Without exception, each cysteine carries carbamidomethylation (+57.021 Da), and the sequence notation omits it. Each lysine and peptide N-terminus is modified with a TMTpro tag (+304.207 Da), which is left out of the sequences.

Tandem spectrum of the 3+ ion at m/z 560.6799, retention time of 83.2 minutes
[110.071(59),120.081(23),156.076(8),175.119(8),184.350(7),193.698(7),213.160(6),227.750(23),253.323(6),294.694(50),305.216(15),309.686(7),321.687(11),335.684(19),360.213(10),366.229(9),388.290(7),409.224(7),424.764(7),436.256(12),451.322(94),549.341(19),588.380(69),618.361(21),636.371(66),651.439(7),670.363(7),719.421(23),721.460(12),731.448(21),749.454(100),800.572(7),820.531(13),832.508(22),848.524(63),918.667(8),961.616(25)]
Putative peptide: MLSLVLMHK (0.99)
Theoretical neutral mass: 1679.0123 Da | Matched intensity: 80% | Cleavages seen: 8 of 8 | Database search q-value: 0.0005 | Protein's organism: Homo sapiens | Measured neutral mass: 1679.018 Da | Residues the ladder does not order: none
Peaks accounted for: 110.071 immonium H, 213.160 int. LV, 294.694 y2++, 305.216 intact tag, 360.213 y3++, 436.256 b1+, 451.322 y1+, 549.341 b2+, 588.380 y2+, 618.361 b3-H2O+, 636.371 b3+, 719.421 y3+, 721.460 a4+, 731.448 b4-H2O+, 749.454 b4+, 820.531 a5+, 832.508 y4+, 848.524 b5+, 961.616 b6+

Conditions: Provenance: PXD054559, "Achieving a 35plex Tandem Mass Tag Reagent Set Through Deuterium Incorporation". Derived from Homo sapiens. The sample: material: cells. Proteins were proteolysed with trypsin. Fragmentation type: HCD.